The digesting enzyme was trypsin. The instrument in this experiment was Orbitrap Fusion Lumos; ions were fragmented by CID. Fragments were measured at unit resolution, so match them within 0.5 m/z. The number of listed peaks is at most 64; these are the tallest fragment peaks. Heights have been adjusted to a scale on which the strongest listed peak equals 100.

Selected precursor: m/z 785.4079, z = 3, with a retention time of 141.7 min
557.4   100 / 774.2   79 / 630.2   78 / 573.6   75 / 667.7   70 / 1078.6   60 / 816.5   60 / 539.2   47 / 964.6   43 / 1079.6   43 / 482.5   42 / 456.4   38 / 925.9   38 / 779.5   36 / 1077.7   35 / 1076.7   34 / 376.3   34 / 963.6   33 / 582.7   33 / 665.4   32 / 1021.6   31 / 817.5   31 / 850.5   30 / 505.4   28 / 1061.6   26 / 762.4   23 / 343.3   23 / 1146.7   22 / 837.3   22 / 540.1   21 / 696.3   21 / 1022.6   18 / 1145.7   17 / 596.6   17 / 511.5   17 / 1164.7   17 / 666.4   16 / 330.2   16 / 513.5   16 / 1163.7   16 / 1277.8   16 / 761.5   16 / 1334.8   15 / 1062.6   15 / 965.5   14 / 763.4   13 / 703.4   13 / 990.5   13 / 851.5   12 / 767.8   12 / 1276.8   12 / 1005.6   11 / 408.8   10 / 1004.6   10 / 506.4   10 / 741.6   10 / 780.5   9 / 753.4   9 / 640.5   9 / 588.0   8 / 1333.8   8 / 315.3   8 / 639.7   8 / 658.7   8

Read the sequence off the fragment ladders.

The precursor has m/z 785.4079 and charge 3+, which gives a neutral mass of 2353.202 Da.

y fragments, read from the C-terminus, starting with one water and one proton (19.018):
y1 376.3: +357.3 = K(+229.16)
y2 505.4: +129.1 = E
y3 665.4: +160.0 = C(+57.02)
y4 779.5: +114.1 = N
y5 850.5: +71.0 = A
y6 964.6: +114.1 = N
y7 1021.6: +57.0 = G
y8 1078.6: +57.0 = G
Spacing between the final y ion and MH+: 1275.6 = an unassigned stretch

Beginning at a proton (1.007), read the b ions from the N-terminus:
b? 703.4: +702.4 = an unassigned stretch
b? 816.5: +113.1 = L/I
b? 963.6: +147.1 = F
b? 1076.7: +113.1 = L/I
b? 1163.7: +87.0 = S
b? 1276.8: +113.1 = L/I
b? 1333.8: +57.0 = G

Sequence with mass gaps: [702.4]LFLSLGGNANC[Carbamidomethyl]EK[TMT6plex]. I and L are not distinguished.

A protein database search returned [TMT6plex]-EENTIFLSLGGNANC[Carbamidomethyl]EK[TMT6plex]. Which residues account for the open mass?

702.4 Da is [TMT6plex]-EENT, whose residues add up to 702.339.
Peptide mass: 2353.199 Da (calculated).

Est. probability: 0.99
Fragment annotation: 376.3 y1 | 408.8 b5^2 | 505.4 y2 | 506.4 y2+i | 511.5 y7^2 | 573.6 b8-18^2 | 582.7 b8^2 | 596.6 y9^2 | 630.2 b9-18^2 | 639.7 y10^2 | 658.7 b10-18^2 | 665.4 y3 | 666.4 y3+i | 667.7 b10^2 | 696.3 b11^2 or y11^2 | 703.4 b4 | 779.5 y4 | 780.5 y4+i | 816.5 b5 | 817.5 b5+i | 850.5 y5 | 851.5 y5+i | 925.9 b15^2 | 963.6 b6 | 964.6 y6 | 965.5 y6+i | 1004.6 y7-17 | 1021.6 y7 | 1022.6 y7+i | 1061.6 y8-17 | 1062.6 y8-17+i | 1076.7 b7 | 1078.6 y8 | 1079.6 y8+i | 1145.7 b8-18 | 1146.7 b8-17 | 1163.7 b8 | 1276.8 b9 | 1333.8 b10